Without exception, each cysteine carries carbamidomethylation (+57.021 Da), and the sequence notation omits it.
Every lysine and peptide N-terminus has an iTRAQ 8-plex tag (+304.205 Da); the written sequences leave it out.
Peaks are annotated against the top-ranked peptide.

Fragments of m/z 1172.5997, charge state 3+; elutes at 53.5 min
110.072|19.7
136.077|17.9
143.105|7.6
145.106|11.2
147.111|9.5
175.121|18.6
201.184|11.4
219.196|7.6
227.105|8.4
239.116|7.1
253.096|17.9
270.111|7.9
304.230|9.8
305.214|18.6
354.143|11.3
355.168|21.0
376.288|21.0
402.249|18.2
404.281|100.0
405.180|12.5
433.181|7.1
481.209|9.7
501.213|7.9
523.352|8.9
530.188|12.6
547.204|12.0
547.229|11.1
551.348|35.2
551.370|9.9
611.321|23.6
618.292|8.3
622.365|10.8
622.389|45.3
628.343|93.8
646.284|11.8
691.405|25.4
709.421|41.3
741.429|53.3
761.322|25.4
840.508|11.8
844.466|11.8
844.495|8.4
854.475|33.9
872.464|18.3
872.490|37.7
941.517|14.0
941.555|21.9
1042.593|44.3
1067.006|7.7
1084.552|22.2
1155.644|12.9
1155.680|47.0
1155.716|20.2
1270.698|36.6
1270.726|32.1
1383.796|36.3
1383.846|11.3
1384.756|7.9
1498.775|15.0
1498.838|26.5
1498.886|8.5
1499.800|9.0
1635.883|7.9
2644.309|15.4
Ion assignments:
- H immonium, 110.072
- Y immonium, 136.077
- y1, 175.121
- int(PE), 227.105
- int(TH), 239.116
- int(HD), 253.096
- int(PN[Deamidated]G), 270.111
- cleaved tag, 305.214
- int(THD), 354.143
- a1, 376.288
- y3, 402.249
- b1, 404.281
- int(HDID), 481.209
- int(DFTH), 501.213
- a2, 523.352
- b2, 551.348
- y5-NH3, 611.321
- b3, 622.389
- y5, 628.343
- int(PN[Deamidated]GYNV), 646.284
- b4-H2O, 691.405
- b4, 709.421
- y6, 741.429
- y7, 840.508
- a5, 844.495
- b5-H2O, 854.475
- b5, 872.490
- y8, 941.555
- y9, 1042.593
- b16++, 1067.006
- b7, 1084.552
- y10, 1155.680
- y11, 1270.698
- y12, 1383.796
- y13, 1498.838
- y14, 1635.883
- y23, 2644.309
Possible sequences:
1) VFASYPN[Deamidated]GYNVDFTHDIDLTTVLPEQVR (probable, 95%)
Chemical formula: C153[13C]7H239N38[15N]O50; Theoretical neutral mass: 3514.7563 Da; Error: +6.0 ppm; Matched intensity: 74%; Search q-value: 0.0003; Taxon: Arachis hypogaea; Precursor neutral mass: 3514.777 Da; Residues whose order the peaks leave open: P6-N7, G8-T14, P24-E25, Q26-V27

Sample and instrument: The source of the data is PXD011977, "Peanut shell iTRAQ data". Sample origin: Arachis hypogaea. The sample: run type: fraction series; material: shell; extract: high-pH reversed-phase peptide fraction; itraq channels: mixed treatment conditions. Enzymatic digestion was performed using trypsin. Run on TripleTOF 5600.